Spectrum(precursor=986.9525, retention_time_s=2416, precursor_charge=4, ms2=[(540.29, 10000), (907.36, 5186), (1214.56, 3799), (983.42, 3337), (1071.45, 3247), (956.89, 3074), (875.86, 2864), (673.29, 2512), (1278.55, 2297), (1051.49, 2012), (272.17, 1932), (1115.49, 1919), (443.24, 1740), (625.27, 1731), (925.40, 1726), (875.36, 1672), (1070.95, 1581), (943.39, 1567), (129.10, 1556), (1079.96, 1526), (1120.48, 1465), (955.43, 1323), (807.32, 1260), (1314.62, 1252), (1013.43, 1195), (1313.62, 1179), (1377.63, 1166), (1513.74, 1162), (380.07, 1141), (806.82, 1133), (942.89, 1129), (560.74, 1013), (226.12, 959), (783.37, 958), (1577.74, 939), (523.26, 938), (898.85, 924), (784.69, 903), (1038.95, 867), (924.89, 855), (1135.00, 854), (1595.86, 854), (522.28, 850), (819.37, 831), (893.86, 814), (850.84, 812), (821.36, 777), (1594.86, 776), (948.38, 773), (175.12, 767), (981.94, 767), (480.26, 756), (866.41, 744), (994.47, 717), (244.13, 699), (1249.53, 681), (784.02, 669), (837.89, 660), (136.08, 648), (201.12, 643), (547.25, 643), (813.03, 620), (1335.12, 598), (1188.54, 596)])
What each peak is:
- 136.08: imm Y
- 175.12: y1
- 201.12: int(SL)
- 244.13: int(DK)
- 443.24: y4
- 523.26: y5-NH3
- 540.29: y5
- 560.74: b9++
- 625.27: b10++
- 673.29: b6
- 783.37: y7
- 806.82: b13++
- 807.32: b13++ M+1
- 866.41: y8-CH4SO
- 898.85: b15-NH3++
- 907.36: b15++
- 948.38: b16-NH3++
- 955.43: a8
- 956.89: b16++
- 983.42: b8
- 994.47: y9-CH4SO
- 1013.43: b17++
- 1051.49: y10-CH4SO
- 1070.95: b18++
- 1071.45: b18++ M+1
- 1115.49: y10
- 1120.48: b9
- 1135.00: b19++
- 1214.56: y11-CH4SO
- 1249.53: b10
- 1278.55: y11
- 1313.62: y12-CH4SO
- 1314.62: y12-CH4SO M+1
- 1377.63: y12
- 1513.74: y14-CH4SO
- 1577.74: y14
Proposed peptide: TREGNDFYHEM[+15.9949]TDSNVIDKVSLVYGQM[+15.9949]NEPPGNR - 0.99
Mods: oxidation on M11 and oxidation on M27 | Formula: C166H254N48O60S2 | Calculated mass: 3943.7741 Da | Explained intensity: 69% | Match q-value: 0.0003 | From protein: ATP synthase subunit beta (atpD, P0ABB6) | Location: 184-217 | Observed mass: 3943.781 Da

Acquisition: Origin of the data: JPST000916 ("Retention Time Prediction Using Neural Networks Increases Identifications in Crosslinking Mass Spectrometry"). The sample was taken from Escherichia coli. The study develops a neural network (xiRT) to predict chromatographic retention times of crosslinked peptides and uses them to rescore crosslink identifications. Data come from a DSS-crosslinked E. coli lysate separated by SEC, SCX, hSAX and reversed-phase chromatography, and from a crosslinked Fanconi anaemia monoubiquitin ligase complex separated by SCX and reversed phase. Conditions of this sample: material: Fanconi anaemia monoubiquitin ligase complex; extract: SCX fractionation; fraction: SCX 25 to 28. Enzymatic digestion was performed using trypsin. Spectra from Q Exactive.